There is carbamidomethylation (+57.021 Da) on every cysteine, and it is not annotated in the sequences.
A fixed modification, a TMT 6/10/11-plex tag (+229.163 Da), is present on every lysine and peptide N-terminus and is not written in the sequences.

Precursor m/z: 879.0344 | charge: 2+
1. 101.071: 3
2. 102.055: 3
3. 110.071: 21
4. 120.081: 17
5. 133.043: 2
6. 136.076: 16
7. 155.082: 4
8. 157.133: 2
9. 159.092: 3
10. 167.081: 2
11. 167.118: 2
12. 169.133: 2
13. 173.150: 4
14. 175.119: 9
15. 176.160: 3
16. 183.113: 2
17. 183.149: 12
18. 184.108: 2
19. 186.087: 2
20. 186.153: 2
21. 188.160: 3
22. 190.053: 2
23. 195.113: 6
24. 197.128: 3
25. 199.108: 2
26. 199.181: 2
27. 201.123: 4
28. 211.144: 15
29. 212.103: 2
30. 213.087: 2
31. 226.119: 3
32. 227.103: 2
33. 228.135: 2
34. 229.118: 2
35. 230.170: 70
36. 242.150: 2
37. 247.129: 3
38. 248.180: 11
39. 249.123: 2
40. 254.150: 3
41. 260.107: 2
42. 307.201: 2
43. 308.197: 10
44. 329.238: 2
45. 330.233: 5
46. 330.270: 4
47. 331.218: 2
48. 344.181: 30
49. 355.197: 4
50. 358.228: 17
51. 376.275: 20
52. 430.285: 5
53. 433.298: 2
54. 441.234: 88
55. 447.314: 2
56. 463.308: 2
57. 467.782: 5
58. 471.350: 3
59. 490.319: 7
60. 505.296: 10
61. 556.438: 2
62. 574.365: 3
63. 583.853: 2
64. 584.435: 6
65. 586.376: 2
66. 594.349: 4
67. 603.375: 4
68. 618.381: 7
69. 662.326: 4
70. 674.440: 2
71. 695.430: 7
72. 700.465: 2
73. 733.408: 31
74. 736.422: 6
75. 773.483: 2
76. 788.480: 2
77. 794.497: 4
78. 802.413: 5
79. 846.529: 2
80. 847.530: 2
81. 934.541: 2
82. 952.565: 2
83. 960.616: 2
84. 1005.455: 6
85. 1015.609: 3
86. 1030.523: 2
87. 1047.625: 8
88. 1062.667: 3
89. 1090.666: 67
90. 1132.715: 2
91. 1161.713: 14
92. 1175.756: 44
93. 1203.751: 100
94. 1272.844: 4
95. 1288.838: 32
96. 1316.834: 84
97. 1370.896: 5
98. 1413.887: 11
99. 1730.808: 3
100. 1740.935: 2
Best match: QFIDKLLPPID, secure
Mods: only the fixed ones
Precursor error: +0.1 ppm
Explained intensity: 70%
Bond coverage: 9 of 10
Neutral mass: 1756.054 Da
Fragment annotation: Q immonium = 101.071; F immonium = 120.081; PP-CO internal = 167.118; LP-CO internal = 183.149; PP internal = 195.113; LP internal = 211.144; y2-H2O = 229.118; whole tag = 230.170; y2 = 247.129; LPP internal = 308.197; a1 = 330.233; y3 = 344.181; b1 = 358.228; y4 = 441.234; KL internal = 471.350; b2 = 505.296; KLL internal = 584.435; IDK internal = 586.376; b3 = 618.381; b4 = 733.408; a5 = 1062.667; b5 = 1090.666; a6 = 1175.756; b6 = 1203.751; a7 = 1288.838; b7 = 1316.834; b8 = 1413.887

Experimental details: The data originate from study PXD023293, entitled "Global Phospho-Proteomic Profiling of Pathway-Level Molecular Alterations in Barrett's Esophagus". Source species: Homo sapiens. Sample details: material: esophageal biopsy; multiplexed: Barrett's esophagus, paired adjacent normal and non-Barrett's control biopsies. Proteins were proteolysed with trypsin. Acquisition instrument: Q Exactive HF-X. Processing: isotope clusters collapsed and converted to charge 1; other peaks left as measured.